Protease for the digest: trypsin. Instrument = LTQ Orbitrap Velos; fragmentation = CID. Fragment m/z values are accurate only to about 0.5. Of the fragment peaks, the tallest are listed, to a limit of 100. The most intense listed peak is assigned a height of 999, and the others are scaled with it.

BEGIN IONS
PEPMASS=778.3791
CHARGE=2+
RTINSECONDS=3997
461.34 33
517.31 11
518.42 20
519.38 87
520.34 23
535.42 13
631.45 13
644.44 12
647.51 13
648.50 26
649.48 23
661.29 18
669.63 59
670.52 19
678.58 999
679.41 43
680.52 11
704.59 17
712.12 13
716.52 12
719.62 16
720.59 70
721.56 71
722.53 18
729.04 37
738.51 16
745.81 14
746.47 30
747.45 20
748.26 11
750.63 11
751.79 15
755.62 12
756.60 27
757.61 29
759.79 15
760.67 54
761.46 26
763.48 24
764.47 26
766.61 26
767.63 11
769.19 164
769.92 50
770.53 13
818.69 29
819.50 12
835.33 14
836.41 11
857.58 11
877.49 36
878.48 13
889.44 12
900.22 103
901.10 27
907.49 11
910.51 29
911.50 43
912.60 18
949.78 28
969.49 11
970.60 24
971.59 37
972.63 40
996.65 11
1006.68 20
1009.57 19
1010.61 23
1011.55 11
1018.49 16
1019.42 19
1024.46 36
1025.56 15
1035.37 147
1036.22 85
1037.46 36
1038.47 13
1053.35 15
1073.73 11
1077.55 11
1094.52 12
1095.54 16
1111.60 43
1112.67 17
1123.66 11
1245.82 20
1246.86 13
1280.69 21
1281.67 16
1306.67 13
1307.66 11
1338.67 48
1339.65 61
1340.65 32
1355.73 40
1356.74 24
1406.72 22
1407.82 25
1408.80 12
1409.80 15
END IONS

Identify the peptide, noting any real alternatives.
VTPFSFMNENIEK
Estimated confidence: 0.98

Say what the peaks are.
746.47 y6
877.49 y7
1024.46 y8
1111.60 y9
1355.73 y11
678.58 y11++
729.04 y12++
679.41 b6
1280.69 b11
1338.67 y11-NH3
769.19 precursor-H2O++
680.52 b6 13C
878.48 y7 13C
1025.56 y8 13C
1112.67 y9 13C
1281.67 b11 13C
1356.74 y11 13C

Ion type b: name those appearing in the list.
b6 and b11.